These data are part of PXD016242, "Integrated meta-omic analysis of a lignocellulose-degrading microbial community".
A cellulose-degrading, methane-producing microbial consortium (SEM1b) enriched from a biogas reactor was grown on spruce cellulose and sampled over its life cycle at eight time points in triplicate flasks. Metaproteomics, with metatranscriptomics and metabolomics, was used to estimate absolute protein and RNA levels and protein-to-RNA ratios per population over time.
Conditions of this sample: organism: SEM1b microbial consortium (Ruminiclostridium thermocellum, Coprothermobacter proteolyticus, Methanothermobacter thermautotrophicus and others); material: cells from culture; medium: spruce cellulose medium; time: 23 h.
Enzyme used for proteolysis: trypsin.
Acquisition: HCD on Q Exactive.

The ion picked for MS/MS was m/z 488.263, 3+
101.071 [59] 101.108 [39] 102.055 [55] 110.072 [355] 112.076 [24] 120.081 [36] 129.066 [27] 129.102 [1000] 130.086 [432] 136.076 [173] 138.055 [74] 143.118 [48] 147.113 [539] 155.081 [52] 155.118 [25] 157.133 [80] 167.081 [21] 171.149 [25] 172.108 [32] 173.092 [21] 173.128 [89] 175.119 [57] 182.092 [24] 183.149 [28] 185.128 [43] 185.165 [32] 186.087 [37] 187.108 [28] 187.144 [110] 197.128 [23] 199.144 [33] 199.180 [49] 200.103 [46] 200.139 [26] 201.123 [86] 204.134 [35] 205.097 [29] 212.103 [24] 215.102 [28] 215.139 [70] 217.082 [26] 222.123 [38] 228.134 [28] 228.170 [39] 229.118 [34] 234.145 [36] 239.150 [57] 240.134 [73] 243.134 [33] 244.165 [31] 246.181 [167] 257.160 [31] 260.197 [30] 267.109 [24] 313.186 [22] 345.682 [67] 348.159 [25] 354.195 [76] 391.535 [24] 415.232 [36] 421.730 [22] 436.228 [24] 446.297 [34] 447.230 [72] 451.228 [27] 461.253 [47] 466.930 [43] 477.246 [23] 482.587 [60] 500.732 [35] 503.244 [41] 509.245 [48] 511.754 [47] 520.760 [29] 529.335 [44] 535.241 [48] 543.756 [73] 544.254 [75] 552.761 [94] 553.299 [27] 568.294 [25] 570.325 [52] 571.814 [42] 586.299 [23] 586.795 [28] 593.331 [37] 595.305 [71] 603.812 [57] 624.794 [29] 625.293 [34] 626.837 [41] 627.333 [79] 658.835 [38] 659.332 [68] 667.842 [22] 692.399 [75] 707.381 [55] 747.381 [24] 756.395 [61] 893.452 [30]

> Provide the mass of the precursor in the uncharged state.
The calculation (m/z − 1.00728) × 3 returns 1461.767 Da.

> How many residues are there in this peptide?
12 amino acid residues.

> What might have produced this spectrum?
KQALEHYM(ox)SIVK, almost certain

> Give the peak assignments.
y1-H2O = 129.10, y1 = 147.11, y1-NH3 = 130.09, immonium H = 110.07, immonium Y = 136.08, y2 = 246.18, b9++ = 552.76, internal SI-CO = 173.13, internal SI = 201.12, internal AL-CO = 157.13, b6++ = 354.20, y6-CH4SO = 692.40, b9-H2O++ 13C = 544.25, b2-NH3 = 240.13, b9-H2O++ = 543.76, y7++ = 447.23, y10-NH3++ = 595.31, y4-NH3++ = 215.14, y11-NH3++ = 659.33, b6-NH3++ = 345.68, y6 = 756.40, precursor-NH3+++ = 482.59, immonium Q = 101.07, b2-H2O = 239.15, y10++ = 603.81, b6 = 707.38, immonium E = 102.06, b5 = 570.33, b8++ = 509.25, y8++ = 511.75, internal QA = 200.10, y5-CH4SO = 529.34, internal AL = 185.13, precursor-CH4SO+++ = 466.93, y10-CH4SO++ = 571.81, y8-NH3++ = 503.24, a1 = 101.11, y2-H2O = 228.17, b11++ = 658.84, y5 = 593.33, y7-CH4SO++ = 415.23, b2-H2O++ = 120.08, b8-NH3++ = 500.73, y4 = 446.30, internal LE = 243.13, internal QA-CO = 172.11, b2 = 257.16, y7 = 893.45, b5-NH3 = 553.30, internal ALEH = 451.23, y9++ = 568.29, internal M(ox)SI = 348.16, internal EH = 267.11, y11++ = 667.84, internal QAL = 313.19

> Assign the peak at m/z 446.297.
m/z 446.297 is assigned as y4, that is, the last 4 residues (SIVK), charge 1+.

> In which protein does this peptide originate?
Pyruvate carboxyltransferase (Cthe_3157, A3DK73, Acetivibrio thermocellus), residues 166 to 177.

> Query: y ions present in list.
y1, y2, y4, y5, y6, y7, y8, y9, y10 and y11.

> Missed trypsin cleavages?
Count: 1. Location: after K1.